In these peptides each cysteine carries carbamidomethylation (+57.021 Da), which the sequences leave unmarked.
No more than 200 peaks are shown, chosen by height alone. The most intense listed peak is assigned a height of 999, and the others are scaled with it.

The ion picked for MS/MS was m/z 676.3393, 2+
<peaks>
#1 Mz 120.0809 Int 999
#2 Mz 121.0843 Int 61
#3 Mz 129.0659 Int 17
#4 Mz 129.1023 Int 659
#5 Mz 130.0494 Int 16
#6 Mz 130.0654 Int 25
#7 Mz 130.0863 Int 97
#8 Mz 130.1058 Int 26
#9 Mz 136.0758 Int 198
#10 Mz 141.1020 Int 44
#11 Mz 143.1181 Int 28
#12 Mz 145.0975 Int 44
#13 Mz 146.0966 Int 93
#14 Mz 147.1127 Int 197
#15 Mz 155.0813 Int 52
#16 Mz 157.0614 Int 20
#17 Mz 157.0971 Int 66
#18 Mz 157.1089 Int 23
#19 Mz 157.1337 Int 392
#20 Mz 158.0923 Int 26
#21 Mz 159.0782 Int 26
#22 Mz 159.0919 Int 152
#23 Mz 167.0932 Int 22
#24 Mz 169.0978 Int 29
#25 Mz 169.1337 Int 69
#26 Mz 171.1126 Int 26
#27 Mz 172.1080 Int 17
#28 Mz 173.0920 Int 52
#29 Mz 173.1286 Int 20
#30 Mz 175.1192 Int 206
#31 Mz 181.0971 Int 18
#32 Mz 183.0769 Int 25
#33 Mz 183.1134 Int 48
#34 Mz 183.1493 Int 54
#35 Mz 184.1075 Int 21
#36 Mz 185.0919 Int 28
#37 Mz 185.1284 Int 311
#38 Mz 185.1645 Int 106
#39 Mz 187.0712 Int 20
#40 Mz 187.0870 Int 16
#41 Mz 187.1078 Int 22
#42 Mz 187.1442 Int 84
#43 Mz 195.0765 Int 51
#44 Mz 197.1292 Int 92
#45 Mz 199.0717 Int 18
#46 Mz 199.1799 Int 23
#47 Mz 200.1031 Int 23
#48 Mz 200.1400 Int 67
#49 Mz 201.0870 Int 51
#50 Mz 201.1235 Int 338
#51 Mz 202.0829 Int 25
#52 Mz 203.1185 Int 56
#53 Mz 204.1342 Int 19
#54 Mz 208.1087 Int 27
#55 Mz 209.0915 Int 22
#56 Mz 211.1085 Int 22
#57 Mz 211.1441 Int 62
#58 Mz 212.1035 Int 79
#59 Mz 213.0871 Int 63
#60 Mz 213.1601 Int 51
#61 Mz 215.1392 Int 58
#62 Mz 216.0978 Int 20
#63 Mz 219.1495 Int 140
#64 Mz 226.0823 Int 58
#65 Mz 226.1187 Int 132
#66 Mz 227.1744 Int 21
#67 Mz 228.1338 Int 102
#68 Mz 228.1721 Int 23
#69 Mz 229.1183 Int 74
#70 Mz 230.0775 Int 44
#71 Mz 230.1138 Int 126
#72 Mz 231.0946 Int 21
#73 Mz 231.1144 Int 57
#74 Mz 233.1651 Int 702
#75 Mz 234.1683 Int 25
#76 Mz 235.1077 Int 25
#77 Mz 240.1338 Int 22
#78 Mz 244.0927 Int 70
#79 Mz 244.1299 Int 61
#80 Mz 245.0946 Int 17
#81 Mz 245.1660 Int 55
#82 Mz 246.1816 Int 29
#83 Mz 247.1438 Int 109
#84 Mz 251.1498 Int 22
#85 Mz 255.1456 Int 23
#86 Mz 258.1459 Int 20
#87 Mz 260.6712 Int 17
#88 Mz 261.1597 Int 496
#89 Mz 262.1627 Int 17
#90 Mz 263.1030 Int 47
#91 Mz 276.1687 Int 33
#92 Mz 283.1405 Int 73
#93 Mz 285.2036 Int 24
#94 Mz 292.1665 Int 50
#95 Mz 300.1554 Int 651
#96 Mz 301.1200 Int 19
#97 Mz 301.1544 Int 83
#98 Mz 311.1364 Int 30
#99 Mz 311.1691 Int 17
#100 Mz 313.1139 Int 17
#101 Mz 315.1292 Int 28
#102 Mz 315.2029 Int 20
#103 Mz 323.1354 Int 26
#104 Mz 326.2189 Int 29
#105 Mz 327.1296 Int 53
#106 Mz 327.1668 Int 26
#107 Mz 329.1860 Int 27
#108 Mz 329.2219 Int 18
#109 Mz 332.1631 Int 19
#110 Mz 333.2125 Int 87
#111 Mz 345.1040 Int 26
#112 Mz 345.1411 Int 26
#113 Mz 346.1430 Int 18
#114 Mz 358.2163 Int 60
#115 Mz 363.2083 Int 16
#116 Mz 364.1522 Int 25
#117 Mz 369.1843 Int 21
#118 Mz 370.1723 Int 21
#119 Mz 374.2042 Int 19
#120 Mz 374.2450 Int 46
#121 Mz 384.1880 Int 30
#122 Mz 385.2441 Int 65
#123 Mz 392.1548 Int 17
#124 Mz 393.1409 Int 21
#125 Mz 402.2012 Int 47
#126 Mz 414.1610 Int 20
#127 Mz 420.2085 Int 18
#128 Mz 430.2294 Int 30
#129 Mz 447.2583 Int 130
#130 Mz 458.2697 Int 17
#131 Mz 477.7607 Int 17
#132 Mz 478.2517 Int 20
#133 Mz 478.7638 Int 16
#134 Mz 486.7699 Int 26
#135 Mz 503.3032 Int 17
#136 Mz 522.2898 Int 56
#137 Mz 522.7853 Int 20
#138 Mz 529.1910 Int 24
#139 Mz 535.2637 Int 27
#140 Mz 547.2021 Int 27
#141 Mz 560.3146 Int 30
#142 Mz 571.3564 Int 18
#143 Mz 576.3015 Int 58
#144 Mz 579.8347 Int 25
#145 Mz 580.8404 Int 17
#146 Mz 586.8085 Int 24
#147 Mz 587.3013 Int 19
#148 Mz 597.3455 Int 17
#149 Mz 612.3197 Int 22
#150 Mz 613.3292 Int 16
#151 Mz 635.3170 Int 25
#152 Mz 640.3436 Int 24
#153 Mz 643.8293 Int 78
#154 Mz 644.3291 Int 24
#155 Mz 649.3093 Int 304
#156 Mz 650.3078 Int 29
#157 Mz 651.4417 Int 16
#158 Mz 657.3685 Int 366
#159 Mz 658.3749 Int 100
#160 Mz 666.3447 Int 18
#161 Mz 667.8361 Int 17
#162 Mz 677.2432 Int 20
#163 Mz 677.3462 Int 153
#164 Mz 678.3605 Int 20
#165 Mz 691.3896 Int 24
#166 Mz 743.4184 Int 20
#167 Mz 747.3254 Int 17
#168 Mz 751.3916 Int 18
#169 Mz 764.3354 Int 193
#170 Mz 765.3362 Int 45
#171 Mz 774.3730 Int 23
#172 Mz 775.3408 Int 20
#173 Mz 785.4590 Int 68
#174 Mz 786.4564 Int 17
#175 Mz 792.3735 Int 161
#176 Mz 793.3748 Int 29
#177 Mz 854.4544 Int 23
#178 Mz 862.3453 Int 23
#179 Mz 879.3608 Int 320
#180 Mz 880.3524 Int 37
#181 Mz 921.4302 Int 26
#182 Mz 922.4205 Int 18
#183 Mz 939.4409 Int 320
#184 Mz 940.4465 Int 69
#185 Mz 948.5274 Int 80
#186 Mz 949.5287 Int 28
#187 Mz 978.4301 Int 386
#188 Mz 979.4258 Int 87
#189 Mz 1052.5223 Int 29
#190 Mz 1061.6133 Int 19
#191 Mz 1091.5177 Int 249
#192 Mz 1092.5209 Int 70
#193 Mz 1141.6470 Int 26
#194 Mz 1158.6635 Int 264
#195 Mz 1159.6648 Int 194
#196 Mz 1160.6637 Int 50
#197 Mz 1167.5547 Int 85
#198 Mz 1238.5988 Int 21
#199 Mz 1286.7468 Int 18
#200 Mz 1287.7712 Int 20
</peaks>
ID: LADIFDTENSVK
ID confidence: almost certain, 99%
Molecular formula: C59H94N14O22; Theoretical neutral mass: 1350.6667 Da; Bonds covered: 10 of 11; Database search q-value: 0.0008; From protein: Glucose-6-phosphate isomerase (pgi, Q73K18); Position in protein: 28-39; Taxon: Treponema denticola; Neutral mass: 1350.664 Da; Order not fixed by the main ion series: D6-T7
Peaks accounted for: 147.1127: y1 | 246.1816: y2 | 333.2125: y3 | 447.2583: y4 | 576.3015: y5 | 792.3735: y7 | 939.4409: y8 | 1052.5223: y9 | 1167.5547: y10 | 1238.5988: y11 | 185.1284: b2 | 300.1554: b3 | 129.1023: y1-H2O | 130.0863: y1-NH3 | 228.1721: y2-H2O | 315.2029: y3-H2O | 430.2294: y4-NH3 | 775.3408: y7-NH3 | 921.4302: y8-H2O | 922.4205: y8-NH3 | 157.1337: a2 | 327.1296: internal TEN-H2O | 345.1411: internal TEN | 364.1522: internal FDT | 120.0809: immonium F | 121.0843: immonium F isotope | 793.3748: y7 isotope | 940.4465: y8 isotope

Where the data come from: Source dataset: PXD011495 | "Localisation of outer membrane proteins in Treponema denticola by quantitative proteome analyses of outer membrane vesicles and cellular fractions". The sample originates from Treponema denticola ATCC 35405. Recorded for this sample: strain: ATCC 35405. Digestion protease: trypsin. The instrument was Q Exactive.